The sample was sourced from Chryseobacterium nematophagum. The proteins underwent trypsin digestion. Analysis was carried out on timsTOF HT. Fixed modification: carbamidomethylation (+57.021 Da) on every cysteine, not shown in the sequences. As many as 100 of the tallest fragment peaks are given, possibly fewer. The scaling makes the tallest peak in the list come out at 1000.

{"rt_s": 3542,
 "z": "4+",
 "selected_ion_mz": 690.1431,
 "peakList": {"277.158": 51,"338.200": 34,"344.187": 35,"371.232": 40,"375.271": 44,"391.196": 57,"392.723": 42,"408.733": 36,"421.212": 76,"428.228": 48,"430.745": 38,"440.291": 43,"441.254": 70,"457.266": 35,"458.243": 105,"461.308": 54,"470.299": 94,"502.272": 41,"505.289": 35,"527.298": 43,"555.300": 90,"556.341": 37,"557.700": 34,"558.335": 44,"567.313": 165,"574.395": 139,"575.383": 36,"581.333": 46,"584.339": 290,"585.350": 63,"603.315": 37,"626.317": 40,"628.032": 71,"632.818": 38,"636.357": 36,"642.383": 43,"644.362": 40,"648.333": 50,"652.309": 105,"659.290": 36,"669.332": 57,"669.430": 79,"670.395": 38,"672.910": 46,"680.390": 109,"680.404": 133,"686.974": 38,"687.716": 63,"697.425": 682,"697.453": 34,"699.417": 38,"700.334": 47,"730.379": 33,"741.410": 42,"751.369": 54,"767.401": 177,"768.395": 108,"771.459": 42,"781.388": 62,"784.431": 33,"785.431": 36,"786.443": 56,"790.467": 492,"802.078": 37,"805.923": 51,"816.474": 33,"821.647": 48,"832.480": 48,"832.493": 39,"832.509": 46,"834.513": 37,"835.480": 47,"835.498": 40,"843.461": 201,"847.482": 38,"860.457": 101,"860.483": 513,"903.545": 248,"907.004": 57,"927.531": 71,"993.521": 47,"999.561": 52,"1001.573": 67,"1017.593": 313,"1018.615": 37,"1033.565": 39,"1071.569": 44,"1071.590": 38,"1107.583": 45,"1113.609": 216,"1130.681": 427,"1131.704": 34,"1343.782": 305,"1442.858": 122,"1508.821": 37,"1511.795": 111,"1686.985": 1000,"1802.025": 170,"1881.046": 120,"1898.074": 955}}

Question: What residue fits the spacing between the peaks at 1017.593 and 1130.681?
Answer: Gap 113.088: leucine or isoleucine (L/I), residue mass 113.084.

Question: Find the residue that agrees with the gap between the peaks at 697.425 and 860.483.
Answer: For a gap of 163.058, the match is tyrosine (Y), with residue mass 163.063.

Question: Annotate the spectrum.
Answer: 461.308 (y4), 574.395 (y5 +I), 790.467 (y7 +TD), 903.545 (y8 +I), 1017.593 (y9 +N), 1130.681 (y10 +I), 1343.782 (y12 +NV), 1442.858 (y13 +V), 1686.985 (y15 +PF), 1898.074 (y17 +PN), 687.716 (y18+++ +Y), 470.299 (b4), 584.339 (b5 +N), 697.425 (b6 +L), 860.483 (b7 +Y), 430.745 (b7++), 1071.590 (b9 +PN), 835.480 (y15-NH3++), 1881.046 (y17-NH3), 567.313 (b5-NH3), 680.404 (b6-NH3), 843.461 (b7-NH3), 527.298 (b9-H2O++), 1511.795 (b13-NH3), 805.923 (b14-NH3++), 556.341 (a5), 669.430 (a6), 832.493 (a7), 391.196 (internal-NLY), 458.243 (internal-NPFV), 669.332 (internal-PNPFVN), 670.395 (internal-PFVNVI)

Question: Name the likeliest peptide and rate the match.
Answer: KEVINLYPNPFVNVINITDISKVK
Estimated probability: 0.98